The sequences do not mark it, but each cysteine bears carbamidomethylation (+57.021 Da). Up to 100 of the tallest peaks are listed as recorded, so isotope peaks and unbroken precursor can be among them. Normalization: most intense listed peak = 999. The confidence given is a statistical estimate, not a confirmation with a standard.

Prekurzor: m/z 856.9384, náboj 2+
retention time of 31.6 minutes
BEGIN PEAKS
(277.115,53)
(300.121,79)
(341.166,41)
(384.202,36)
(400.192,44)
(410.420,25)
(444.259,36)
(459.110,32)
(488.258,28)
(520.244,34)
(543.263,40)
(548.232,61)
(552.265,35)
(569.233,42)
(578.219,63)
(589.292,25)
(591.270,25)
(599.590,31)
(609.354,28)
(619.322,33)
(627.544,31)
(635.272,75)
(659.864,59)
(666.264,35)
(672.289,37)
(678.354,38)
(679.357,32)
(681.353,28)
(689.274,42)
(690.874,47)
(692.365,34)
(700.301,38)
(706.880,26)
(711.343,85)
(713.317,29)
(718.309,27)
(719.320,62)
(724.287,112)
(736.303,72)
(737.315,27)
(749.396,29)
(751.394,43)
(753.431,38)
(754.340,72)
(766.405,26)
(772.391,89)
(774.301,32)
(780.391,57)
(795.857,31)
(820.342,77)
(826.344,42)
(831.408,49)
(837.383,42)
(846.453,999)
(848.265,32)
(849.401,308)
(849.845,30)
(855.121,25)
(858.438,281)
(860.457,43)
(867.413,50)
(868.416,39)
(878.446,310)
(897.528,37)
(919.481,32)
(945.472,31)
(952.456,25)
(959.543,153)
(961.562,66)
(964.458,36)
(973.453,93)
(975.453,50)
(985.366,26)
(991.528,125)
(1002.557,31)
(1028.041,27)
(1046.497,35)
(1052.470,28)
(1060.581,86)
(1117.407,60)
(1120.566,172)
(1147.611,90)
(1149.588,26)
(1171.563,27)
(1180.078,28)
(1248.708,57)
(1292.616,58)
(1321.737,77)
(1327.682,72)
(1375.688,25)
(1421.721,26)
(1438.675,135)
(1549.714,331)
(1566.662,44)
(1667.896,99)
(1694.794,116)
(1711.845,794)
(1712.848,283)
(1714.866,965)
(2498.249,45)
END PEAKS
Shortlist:
1) STQ[Deamidated]FTSTIPAASIMTR 0.85
PTMs: deamidation on Q3 | Elemental formula: C73H121N19O26S | Theoretical neutral mass: 1711.8451 Da | Mass error: +10.0 ppm | Share of listed intensity explained: 28% | Bonds covered: 6 of 15 | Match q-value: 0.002
Peaks accounted for:
  678.354 y6
  749.396 y7
  846.453 y8
  959.543 y9
  1060.581 y10
  1147.611 y11
  754.340 b7
  867.413 b8
  964.458 b9
  300.121 b3-H2O
  548.232 b5-H2O
  635.272 b6-H2O
  736.303 b7-H2O
  849.401 b8-H2O
  1712.848 precursor
  679.357 y6 isotope
  868.416 b8 isotope

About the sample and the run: This sample is of Phytophthora nicotianae origin. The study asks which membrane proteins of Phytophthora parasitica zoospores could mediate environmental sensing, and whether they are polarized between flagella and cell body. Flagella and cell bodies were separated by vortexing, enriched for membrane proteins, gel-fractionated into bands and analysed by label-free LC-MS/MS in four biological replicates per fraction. The sample was digested using trypsin. Instrument | timsTOF Pro.